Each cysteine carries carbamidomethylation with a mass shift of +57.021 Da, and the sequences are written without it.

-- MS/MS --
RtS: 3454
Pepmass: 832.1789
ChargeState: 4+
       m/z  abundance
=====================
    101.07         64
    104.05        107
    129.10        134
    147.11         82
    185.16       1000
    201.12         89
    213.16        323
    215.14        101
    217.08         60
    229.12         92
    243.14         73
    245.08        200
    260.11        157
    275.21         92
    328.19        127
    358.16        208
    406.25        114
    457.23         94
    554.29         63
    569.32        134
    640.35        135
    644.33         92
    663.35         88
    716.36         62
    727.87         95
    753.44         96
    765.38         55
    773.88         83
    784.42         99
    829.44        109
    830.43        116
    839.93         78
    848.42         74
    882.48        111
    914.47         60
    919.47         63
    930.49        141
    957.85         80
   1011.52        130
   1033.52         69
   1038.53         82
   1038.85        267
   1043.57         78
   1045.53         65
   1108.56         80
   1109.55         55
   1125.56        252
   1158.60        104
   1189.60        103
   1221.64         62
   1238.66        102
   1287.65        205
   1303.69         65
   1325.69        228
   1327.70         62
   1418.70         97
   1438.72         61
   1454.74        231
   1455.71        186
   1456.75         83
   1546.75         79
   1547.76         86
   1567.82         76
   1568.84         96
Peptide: VLDELTLTRTDLEMQIESLNEELAYMKK
Match confidence: 99%
Mods: none
Chemical formula: C144H241N35O50S2
Calculated mass: 3324.6833 Da
Matched intensity: 69%
Bond coverage: 18 of 27
Peak labels: {"y1": 147.11, "y2": 275.21, "y3": 406.25, "y4": 569.32, "y5": 640.35, "y6": 753.44, "y7": 882.48, "y8": 1011.52, "y9": 1125.56, "y10": 1238.66, "y11": 1325.69, "y11(2+)": 663.35, "y12": 1454.74, "y12(2+)": 727.87, "y13": 1567.82, "y13(2+)": 784.42, "y14(2+)": 848.42, "y23(3+)": 919.47, "y26(3+)": 1038.53, "b2": 213.16, "b3": 328.19, "b4": 457.23, "y1-H2O": 129.10, "y9-NH3": 1108.56, "y9-H2O(2+)": 554.29, "y10-NH3": 1221.64, "y14-NH3(2+)": 839.93, "a2": 185.16, "internal SL": 201.12, "internal LT": 215.14, "internal TD": 217.08, "internal LD": 229.12, "internal EL": 243.14, "internal DE": 245.08, "internal MQ": 260.11, "internal LDE": 358.16, "imm. Q": 101.07, "imm. M": 104.05, "y13 M+1": 1568.84}

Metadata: Sample details: run type: standard. The fragmentation method was HCD. The peptides are synthetic standards.